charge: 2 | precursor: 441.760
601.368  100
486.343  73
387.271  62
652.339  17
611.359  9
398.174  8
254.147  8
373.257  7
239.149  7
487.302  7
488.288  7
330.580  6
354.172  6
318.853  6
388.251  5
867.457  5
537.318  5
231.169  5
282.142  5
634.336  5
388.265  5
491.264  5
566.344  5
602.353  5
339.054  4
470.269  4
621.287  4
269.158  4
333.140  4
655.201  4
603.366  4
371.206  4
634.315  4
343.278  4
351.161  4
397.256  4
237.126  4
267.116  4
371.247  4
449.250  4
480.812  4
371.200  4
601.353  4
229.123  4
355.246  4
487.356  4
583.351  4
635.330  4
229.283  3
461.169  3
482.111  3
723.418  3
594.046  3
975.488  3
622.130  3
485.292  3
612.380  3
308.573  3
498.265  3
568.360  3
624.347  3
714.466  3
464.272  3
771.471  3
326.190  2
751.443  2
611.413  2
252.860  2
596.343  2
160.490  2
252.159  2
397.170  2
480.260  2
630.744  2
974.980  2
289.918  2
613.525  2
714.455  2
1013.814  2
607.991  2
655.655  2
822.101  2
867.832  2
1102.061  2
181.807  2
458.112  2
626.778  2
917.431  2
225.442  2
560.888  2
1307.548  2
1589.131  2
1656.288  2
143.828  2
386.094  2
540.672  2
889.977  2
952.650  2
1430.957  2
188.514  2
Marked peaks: {"231.169": "y2", "254.147": "a3", "282.142": "b3", "355.246": "VRV internal", "371.206": "DVR internal", "387.271": "y3", "397.170": "b4", "470.269": "DVRV internal", "486.343": "y4", "583.351": "y5-18", "601.368": "y5", "624.347": "a6", "634.336": "b6-18", "652.339": "b6", "714.455": "y6", "771.471": "y7"}
Peptide call: [Gln->pyro-Glu]-QGIDVRVL
Est. probability: 0.90
PTMs: cyclisation to pyroglutamate on the N-terminus
Formula: C39H67N11O12
Calculated monoisotopic mass: 881.4971 Da
Explained intensity: 51%
Bond coverage: 6 of 7
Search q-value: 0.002
From protein: Mth938 domain-containing protein (Aamdc, Q8R0P4)
Position in protein: 88-95
Taxon: Mus musculus

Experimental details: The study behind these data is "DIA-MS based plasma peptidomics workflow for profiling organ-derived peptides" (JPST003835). Sample organism: Mus musculus. No protease was used to prepare these peptides. MS used: timsTOF HT.